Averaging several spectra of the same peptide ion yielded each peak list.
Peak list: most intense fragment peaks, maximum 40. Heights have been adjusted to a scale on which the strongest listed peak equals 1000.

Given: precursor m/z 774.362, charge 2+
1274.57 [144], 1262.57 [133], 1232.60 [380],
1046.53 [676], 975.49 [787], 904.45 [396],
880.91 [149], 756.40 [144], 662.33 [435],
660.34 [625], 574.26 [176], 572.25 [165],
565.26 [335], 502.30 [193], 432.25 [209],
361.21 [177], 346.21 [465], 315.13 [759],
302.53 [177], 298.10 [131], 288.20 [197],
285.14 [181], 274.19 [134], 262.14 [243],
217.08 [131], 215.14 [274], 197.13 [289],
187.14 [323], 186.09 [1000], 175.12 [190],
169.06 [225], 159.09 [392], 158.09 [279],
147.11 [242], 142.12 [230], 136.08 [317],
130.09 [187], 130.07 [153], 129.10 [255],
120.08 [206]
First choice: N(deam)AEWAAEIC(cam)GVGAAK
Estimated probability: 0.99
PTMs: deamidation on N1 and carbamidomethylation on C9
Formula: C66H102N18O23S
Monoisotopic mass: 1546.7086 Da
Share of listed intensity explained: 39%
Bond coverage: 8 of 14
Residues whose order the peaks leave open: N1-E3, E7-I8, G10-V11, G12-A14
Peak identities: 129.10 is y1-18 | 130.09 is y1-17 | 147.11 is y1 | 159.09 is W immonium | 169.06 is b2-18 | 298.10 is b3-18 | 346.21 is y4 | 502.30 is y6 | 662.33 is y7 | 904.45 is y9 | 975.49 is y10 | 1046.53 is y11 | 1232.60 is y12

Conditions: Taxonomy: Escherichia coli. The spectra were recorded with HCD fragmentation.